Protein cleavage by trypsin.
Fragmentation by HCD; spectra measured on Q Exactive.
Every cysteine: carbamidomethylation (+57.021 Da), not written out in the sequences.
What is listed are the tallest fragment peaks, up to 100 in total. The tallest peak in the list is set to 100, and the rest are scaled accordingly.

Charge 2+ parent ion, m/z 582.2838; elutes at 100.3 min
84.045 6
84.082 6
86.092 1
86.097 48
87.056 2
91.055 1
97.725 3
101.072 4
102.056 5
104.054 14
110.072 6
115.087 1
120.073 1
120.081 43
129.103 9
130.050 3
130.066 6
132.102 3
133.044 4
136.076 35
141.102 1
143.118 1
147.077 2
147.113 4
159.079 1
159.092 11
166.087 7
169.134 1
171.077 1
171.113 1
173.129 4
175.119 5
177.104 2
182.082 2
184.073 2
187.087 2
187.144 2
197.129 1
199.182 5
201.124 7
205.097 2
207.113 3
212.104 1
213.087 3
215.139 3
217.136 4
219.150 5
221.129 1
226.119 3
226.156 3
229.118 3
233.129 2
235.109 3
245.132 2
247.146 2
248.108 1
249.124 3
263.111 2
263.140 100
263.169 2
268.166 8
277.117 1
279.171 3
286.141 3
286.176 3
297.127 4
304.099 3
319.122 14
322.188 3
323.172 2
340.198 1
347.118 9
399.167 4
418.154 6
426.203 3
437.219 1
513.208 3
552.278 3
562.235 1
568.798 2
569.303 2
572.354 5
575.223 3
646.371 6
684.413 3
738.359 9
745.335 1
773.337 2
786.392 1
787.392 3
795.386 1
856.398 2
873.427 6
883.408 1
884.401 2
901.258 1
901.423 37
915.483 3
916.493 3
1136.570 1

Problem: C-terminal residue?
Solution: Phenylalanine [F].

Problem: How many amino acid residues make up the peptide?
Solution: A total of 9 residues.

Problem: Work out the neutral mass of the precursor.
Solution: The m/z less the proton mass (1.00728), all multiplied by 2, is 1162.553 Da.

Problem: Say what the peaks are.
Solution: 166.087 -> y1 | 263.140 -> y2 | 426.203 -> y3 | 226.156 -> b2 | 340.198 -> b3 | 552.278 -> b5 | 738.359 -> b6 | 901.423 -> b7 | 322.188 -> b3-H2O | 323.172 -> b3-NH3 | 883.408 -> b7-H2O | 884.401 -> b7-NH3 | 873.427 -> a7 | 212.104 -> internal PN | 213.087 -> internal PD | 399.167 -> internal PDW | 513.208 -> internal NPDW | 562.235 -> internal PDWY | 84.082 -> imm K-NH3 | 87.056 -> imm N | 120.081 -> imm F | 136.076 -> imm Y | 159.092 -> imm W

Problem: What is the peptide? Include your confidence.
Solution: KPNPDWYPF
Conf.: 0.99

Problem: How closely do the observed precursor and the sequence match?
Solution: The mass error is +7.1 ppm, as the calculated m/z is 582.2796.